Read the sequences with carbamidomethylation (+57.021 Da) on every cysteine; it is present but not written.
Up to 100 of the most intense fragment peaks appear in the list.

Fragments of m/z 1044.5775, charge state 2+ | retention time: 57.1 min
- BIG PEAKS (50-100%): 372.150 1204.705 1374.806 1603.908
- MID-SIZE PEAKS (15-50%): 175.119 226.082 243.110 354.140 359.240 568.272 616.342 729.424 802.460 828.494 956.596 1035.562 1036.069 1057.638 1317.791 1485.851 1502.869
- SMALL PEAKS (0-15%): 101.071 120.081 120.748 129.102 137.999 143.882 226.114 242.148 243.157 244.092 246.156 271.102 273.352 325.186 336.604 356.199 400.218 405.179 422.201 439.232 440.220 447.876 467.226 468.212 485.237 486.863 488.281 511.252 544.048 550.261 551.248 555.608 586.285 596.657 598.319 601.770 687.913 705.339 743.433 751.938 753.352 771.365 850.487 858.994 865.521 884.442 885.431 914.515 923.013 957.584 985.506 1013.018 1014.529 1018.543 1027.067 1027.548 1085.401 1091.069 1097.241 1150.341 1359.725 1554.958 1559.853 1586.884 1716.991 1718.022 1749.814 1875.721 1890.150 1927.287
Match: ENQLTQGIFTKVIQEIAR, 99%
Modifications: none
Formula: C92H154N26O29
Monoisotopic mass: 2087.1375 Da
Intensity explained: 78%
Backbone bonds with an ion: 16 of 17
Fragment ions: 175.12 = y1, 246.16 = y2, 359.24 = y3, 488.28 = y4, 616.34 = y5, 729.42 = y6, 828.49 = y7, 956.60 = y8, 1057.64 = y9, 1204.71 = y10, 1317.79 = y11, 1374.81 = y12, 687.91 = y12 2+, 1502.87 = y13, 751.94 = y13 2+, 1603.91 = y14, 802.46 = y14 2+, 1716.99 = y15, 858.99 = y15 2+, 244.09 = b2, 372.15 = b3, 485.24 = b4, 586.29 = b5, 771.37 = b7, 884.44 = b8, 1359.73 = b12, 1485.85 = y13-NH3, 743.43 = y13-NH3 2+, 1586.88 = y14-NH3, 850.49 = y15-NH3 2+, 914.52 = y16-NH3 2+, 226.08 = b2-H2O, 354.14 = b3-H2O, 467.23 = b4-H2O, 468.21 = b4-NH3, 568.27 = b5-H2O, 753.35 = b7-H2O, 1035.56 = precursor-H2O 2+, 1036.07 = precursor-NH3 2+, 242.15 = internal QL, 243.11 = internal NQ, 400.22 = internal LTQG, 101.07 = imm(Q), 120.08 = imm(F)

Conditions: Sample details: run type: standard. Ion dissociation was performed by HCD. Material: synthetic peptides.